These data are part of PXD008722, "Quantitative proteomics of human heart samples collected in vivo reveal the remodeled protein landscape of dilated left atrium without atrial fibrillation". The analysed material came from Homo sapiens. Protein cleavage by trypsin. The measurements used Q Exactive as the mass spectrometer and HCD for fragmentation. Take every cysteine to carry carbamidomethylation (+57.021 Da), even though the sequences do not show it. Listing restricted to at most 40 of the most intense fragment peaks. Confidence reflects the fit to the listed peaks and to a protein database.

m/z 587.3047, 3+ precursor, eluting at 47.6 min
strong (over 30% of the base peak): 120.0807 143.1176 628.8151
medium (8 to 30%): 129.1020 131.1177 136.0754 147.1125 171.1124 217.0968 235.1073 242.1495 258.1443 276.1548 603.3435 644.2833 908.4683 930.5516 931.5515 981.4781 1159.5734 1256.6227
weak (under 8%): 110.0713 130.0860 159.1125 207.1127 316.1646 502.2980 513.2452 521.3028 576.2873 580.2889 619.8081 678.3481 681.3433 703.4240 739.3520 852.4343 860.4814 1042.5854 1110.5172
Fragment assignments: imm H (110.0713) | imm F (120.0807) | y1-18 (129.1020) | y1-17 (130.0860) | imm Y (136.0754) | a2 (143.1176) | y1 (147.1125) | b2 (171.1124) | FS-28 internal (207.1127) | FS-18 internal (217.0968) | FS internal (235.1073) | y2-18 (258.1443) | y2 (276.1548) | PGGHNL internal (576.2873) | y10^2 (580.2889) | y11-18^2 (619.8081) | y11^2 (628.8151) | y5 (681.3433) | b9 (852.4343) | y7 (908.4683) | y10 (1159.5734) | y11 (1256.6227)
Candidate: GIFSVPGGHNLYLEEK
Confidence: 99%
Runners-up: none
Modifications: none
Molecular formula: C81H122N20O24
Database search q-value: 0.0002
Protein: Guanylate-binding protein 4 (GBP4, Q96PP9)
Protein's organism: Homo sapiens
Observed mass: 1758.892 Da
Stretches of unproven order: G1-I2, F3-V5, G7-H9, N10-L11, Y12-E14
Another precursor seems to contribute: DIHFMPCSGLTGANIK/3 at m/z 587.62, with y5 (502.2980) | b4 (513.2452) | y6 (603.3435) | b5 (644.2833) | y9 (860.4814)